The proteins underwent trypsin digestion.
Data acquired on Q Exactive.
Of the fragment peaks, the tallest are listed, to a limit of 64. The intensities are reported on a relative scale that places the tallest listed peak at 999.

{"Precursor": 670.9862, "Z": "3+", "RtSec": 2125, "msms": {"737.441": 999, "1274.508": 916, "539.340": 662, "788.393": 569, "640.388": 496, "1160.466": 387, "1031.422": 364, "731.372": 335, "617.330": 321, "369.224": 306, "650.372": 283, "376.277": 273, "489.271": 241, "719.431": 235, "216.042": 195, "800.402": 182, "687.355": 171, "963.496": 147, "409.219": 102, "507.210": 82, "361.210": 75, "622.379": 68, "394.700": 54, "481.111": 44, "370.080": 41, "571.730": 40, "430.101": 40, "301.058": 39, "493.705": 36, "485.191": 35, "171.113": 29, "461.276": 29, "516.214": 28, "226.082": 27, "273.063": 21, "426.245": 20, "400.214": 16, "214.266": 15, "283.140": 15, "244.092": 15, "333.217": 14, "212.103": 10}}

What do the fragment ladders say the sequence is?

Precursor m/z = 670.9862, charge = 3+, neutral mass = 2009.937 Da.

Reading from the C-terminal end, the y series starts at water plus a proton (19.018):
y1 376.277: +357.259 = K(+229.16)
y2 539.340: +163.063 = Y
y3 640.388: +101.048 = T
y4 737.441: +97.053 = P
What remains between the final y ion and the whole peptide (MH+)? 1273.50 = residues left unassigned

Reading the b ions from the N-terminus, with a proton (1.007) as the start:
b1 361.210: +360.203 = M with the terminal +229.16
b2 489.271: +128.061 = Q
b3 617.330: +128.059 = Q
b4 731.372: +114.042 = N
b5 788.393: +57.021 = G
b6 1031.422: +243.029 = Y(+79.97)
b7 1160.466: +129.044 = E
b8 1274.508: +114.042 = N

The matching peptide is (+229.16)-MQQNGY(+79.97)ENPTYK(+229.16); 2009.932 Da is its calculated mass.

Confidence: very high, 99%
Peak annotations:
mz,ion
737.441,y4
1274.508,b8
539.340,y2
788.393,b5
640.388,y3
1160.466,b7
1031.422,b6
731.372,b4
617.330,b3
369.224,y4++
376.277,y1
489.271,b2
719.431,y4-H2O
216.042,immonium Y(ph)
963.496,y6-NH3
361.210,b1
622.379,y3-H2O
430.101,int GY(+79.97)E
301.058,int GY(+79.97)
461.276,a2
226.082,int EN-H2O
273.063,int GY(+79.97)-CO
426.245,y5++
244.092,int EN
333.217,a1
212.103,int NP